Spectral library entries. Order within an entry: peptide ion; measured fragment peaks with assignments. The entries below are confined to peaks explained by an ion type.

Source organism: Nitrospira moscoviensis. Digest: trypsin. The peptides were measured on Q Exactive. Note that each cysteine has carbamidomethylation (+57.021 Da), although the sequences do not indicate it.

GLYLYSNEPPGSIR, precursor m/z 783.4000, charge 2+
136.0749:100 <Imm-Y>
143.1166:8 <a2>
155.0802:6 <internal-PG>
171.1106:6 <b2>
175.1175:22 <y1>
249.1577:21 <internal-LY-CO>
277.1510:8 <internal-LY>
334.1733:40 <b3>
626.3588:75 <y6>
869.4398:7 <y8>
956.4772:29 <y9>
1119.5394:34 <y10>
1232.6277:10 <y11>
Probability: 0.99

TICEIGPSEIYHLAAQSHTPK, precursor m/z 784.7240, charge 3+
185.0901:3 <internal-PS>
187.1432:100 <a2>
215.1382:24 <b2>
223.1543:7 <internal-HL-CO>
226.1544:4 <y2-H2O>
244.1646:29 <y2>
246.1260:8 <internal-IC-CO>
251.1490:10 <internal-HL>
262.0842:20 <internal-CE-CO>
272.0681:4 <internal-CE-H2O>
274.1204:7 <internal-IC>
290.0791:49 <internal-CE>
314.1330:7 <internal-PSE>
345.2115:12 <y3>
371.1548:6 <internal-GPSE>
375.1673:15 <b3>
403.1632:13 <internal-ICE>
460.1844:5 <internal-CEIG>
464.2586:4 <y4-H2O>
486.1983:6 <b4-H2O>
504.2114:12 <b4>
569.3051:7 <y5>
768.3951:7 <y7>
821.4329:4 <y8-H2O>
831.4208:6 <y15-NH3 2+>
839.4348:18 <y8>
859.4319:8 <y16-H2O 2+>
859.9329:10 <y16-NH3 2+>
868.4350:31 <y16 2+>
924.9763:11 <y17 2+>
934.5084:4 <y9-H2O>
952.5261:12 <y9>
980.4894:4 <y18-H2O 2+>
1069.5093:6 <y19 2+>
1070.0167:9 <y19 2+ M+1>
1089.5692:10 <y10>
1234.6157:5 <y11-H2O>
1252.6328:13 <y11>
1365.7306:4 <y12>
Probability: 0.99